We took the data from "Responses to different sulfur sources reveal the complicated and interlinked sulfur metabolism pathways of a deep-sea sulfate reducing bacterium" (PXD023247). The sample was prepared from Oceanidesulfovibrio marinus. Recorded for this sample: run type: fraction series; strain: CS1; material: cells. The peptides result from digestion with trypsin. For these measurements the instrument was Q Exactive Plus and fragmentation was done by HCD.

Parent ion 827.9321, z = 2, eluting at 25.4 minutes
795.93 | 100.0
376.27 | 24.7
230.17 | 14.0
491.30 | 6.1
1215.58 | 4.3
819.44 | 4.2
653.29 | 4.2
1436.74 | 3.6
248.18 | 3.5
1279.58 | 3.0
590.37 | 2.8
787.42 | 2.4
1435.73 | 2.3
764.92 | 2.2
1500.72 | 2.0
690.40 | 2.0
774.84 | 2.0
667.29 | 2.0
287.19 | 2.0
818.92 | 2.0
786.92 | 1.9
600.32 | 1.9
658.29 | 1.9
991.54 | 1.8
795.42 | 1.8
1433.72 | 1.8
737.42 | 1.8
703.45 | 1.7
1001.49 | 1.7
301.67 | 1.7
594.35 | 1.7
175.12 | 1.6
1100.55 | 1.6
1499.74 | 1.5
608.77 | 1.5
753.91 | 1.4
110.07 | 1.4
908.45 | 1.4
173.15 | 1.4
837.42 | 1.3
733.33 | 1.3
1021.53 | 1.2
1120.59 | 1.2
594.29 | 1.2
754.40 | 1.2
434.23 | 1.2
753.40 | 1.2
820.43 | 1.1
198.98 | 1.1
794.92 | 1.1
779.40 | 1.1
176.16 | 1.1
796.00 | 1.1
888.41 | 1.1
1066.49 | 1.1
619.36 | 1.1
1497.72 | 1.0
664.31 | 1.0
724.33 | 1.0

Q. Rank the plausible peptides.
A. [+229.1629]-GM[+15.9949]TEC[+57.0215]QLVDK[+229.1629]
How sure: confident

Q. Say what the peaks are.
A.
- tag ion, 230.17
- b1, 287.19
- y1, 376.27
- b2, 434.23
- y2, 491.30
- y3, 590.37
- b4-CH4SO, 600.32
- b4, 664.31
- y4, 703.45
- precursor-CH4SO++, 795.93
- precursor-H2O++, 818.92
- b6-CH4SO, 888.41
- y6, 991.54
- b7-CH4SO, 1001.49
- b8-CH4SO, 1100.55
- y7, 1120.59
- b9-CH4SO, 1215.58
- b9, 1279.58

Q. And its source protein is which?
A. Tetratricopeptide repeat-containing protein (E8L03_15715, A0ABX6NJ99), residues 272 to 281 (other genes whose proteins hold it: 1).

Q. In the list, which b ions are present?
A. b1, b2, b4 and b9.

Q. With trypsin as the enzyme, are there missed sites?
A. None present.